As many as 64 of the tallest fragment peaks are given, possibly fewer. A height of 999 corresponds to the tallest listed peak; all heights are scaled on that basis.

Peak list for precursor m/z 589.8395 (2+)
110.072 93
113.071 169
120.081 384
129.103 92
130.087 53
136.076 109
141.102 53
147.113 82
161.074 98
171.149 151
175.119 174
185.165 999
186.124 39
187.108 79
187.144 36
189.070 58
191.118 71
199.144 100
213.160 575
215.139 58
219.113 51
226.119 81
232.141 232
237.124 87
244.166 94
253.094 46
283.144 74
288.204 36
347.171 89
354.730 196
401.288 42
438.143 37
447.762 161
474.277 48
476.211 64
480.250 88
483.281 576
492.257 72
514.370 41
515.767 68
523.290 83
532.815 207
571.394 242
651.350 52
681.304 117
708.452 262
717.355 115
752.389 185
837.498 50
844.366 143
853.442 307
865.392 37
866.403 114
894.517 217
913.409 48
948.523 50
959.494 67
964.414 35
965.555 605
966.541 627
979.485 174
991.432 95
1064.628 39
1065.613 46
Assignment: LVITTQGGYVK, near certain, 99%
Modified residues: none
Calculated monoisotopic mass: 1177.6707 Da
Share of listed intensity explained: 34%
Bond coverage: 7 of 10
Neutral mass: 1177.664 Da
Order not fixed by the main ion series: G7-V10
Peak identities: y1-H2O (129.103), y1-NH3 (130.087), imm Y (136.076), y1 (147.113), a2 (185.165), b2 (213.160), y5 (523.290), y6 (651.350), y7 (752.389), y8 (853.442), y9-H2O (948.523), y9 (966.541), y10 (1065.613)

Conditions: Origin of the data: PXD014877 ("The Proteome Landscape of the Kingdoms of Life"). Sample conditions: organism: Gallus gallus; fraction: high-pH fraction 7. Digestion enzyme: trypsin. Mass spectrometer Q Exactive, fragmentation HCD.